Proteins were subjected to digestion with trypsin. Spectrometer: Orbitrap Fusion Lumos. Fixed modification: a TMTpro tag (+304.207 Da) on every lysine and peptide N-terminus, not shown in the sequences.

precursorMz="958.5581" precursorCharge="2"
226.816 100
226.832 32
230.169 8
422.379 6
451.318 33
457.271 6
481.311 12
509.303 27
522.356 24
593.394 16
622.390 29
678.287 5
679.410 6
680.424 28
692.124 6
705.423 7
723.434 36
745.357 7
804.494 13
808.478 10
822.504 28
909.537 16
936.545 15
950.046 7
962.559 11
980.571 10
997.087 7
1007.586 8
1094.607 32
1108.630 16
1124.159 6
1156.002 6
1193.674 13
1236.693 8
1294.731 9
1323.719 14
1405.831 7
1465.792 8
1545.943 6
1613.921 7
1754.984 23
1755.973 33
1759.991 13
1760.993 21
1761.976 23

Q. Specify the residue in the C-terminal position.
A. K (lysine).

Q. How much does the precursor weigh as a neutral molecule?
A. That works out to 1915.102 Da: (m/z − 1.00728) × 2.

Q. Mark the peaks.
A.
ion	m/z
y1	451.318
a2	481.311
b2	509.303
y2	522.356
y3	593.394
b3	622.390
y4	680.424
b4-H2O	705.423
b4	723.434
b5-H2O	804.494
y5	808.478
b5	822.504
b6	909.537
y6	936.545
precursor-NH3²⁺	950.046
b7-H2O	962.559
b7	980.571
y7	1007.586
y8	1094.607
b8	1108.630
y9	1193.674
b9	1236.693
y10	1294.731
b10	1323.719
b12	1465.792

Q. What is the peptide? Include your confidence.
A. GFLTVSAQQSAAK (confidence 99%)

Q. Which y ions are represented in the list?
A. y1, y2, y3, y4, y5, y6, y7, y8, y9 and y10.

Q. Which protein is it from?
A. DUF4097 domain-containing protein (Bd2093, Q6MLC0), residues 204 to 216.

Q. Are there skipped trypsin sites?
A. No missed cleavages.